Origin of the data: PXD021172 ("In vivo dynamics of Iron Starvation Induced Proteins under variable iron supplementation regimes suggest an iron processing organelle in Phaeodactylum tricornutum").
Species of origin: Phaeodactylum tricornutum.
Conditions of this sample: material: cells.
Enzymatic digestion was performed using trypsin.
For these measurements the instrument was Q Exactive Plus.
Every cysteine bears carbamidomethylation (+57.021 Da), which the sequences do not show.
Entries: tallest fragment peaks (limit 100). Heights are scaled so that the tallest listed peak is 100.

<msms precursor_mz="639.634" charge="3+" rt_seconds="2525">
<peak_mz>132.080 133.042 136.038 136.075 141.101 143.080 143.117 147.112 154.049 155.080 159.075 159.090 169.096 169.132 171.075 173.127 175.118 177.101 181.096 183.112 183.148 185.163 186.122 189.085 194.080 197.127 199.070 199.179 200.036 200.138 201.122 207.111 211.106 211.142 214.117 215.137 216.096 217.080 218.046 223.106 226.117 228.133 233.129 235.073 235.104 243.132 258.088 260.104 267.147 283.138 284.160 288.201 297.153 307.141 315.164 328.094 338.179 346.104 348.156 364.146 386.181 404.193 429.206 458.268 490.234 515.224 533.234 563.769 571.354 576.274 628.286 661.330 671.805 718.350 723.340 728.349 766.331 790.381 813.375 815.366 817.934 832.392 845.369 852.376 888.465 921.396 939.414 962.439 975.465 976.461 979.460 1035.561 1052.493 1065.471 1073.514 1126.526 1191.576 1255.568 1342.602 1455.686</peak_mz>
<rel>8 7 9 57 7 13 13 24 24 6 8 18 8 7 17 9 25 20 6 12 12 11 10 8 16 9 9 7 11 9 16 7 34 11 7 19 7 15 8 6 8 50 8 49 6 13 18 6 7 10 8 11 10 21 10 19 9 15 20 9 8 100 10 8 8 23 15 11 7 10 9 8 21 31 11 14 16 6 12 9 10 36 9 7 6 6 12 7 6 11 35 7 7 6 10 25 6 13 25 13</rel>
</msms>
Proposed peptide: VQSM(ox)LSEFFNGKEPCK
Chance of being right: 0.99
Calculated monoisotopic mass: 1915.8808 Da
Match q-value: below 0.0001
From protein: Protein heat shock protein Hsp70 (HSP70A, B7FQ84)
Residues: 347-362
Taxon: Phaeodactylum tricornutum
Observed mass: 1915.880 Da
Peak identities:
147.112 y1
307.141 y2
404.193 y3
533.234 y4
661.330 y5
718.350 y6
832.392 y7
979.460 y8
490.234 y8^2+
1126.526 y9
563.769 y9^2+
1255.568 y10
628.286 y10^2+
1342.602 y11
671.805 y11^2+
1455.686 y12
728.349 y12^2+
228.133 b2
315.164 b3
386.181 y3-H2O
515.224 y4-H2O
815.366 y7-NH3
962.439 y8-NH3
211.106 b2-NH3
297.153 b3-H2O
921.396 b8-NH3
200.138 a2
173.127 internal LS-CO
183.112 internal LS-H2O
186.122 internal GK
189.085 internal SE-CO
199.070 internal SE-H2O
201.122 internal LS
216.096 internal QS
217.080 internal SE
235.073 internal SM(ox)
258.088 internal PC
348.156 internal SM(ox)L
364.146 internal SEF
429.206 internal NGKE
133.042 imm C(cam)